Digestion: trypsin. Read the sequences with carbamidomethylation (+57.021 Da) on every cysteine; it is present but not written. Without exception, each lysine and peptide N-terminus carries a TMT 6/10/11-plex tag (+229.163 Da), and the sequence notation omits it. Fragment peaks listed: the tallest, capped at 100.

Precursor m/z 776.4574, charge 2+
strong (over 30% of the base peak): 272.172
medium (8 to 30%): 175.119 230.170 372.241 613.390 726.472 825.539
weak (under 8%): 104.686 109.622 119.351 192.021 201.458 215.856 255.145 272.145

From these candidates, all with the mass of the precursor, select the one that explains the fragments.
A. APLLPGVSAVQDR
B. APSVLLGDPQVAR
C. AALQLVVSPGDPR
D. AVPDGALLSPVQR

Option C: AALQLVVSPGDPR. Match counts for b and y ions: 1 for A, 1 for B, 6 for C and 1 for D.

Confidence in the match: 99%
Annotated peaks: 175.119 is y1; 272.172 is y2; 372.241 is b2; 613.390 is b4; 726.472 is b5; 825.539 is b6; 255.145 is y2-NH3; 230.170 is cleaved tag